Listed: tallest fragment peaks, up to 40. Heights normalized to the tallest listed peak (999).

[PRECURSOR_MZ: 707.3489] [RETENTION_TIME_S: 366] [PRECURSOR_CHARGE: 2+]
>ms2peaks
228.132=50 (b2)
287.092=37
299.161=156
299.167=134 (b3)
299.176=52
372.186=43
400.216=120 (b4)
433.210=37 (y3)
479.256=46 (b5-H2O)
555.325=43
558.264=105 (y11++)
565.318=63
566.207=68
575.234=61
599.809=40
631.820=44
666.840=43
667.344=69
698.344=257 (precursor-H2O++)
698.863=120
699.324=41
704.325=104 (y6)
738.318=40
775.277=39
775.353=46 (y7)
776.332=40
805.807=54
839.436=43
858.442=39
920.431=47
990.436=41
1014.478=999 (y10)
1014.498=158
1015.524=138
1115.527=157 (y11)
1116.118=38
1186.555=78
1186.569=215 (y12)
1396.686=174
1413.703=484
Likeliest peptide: [+57.0215]-AVATPAAAAAEEER
Match probability: 40%
Other contenders: something unlisted, probability 60%
Neutral mass: 1412.683 Da

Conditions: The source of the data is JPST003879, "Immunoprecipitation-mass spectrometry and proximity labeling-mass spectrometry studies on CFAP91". The sample comes from Mus musculus. The sample: method: nanoLC-MS/MS, timsTOF Pro. Proteins were proteolysed with trypsin.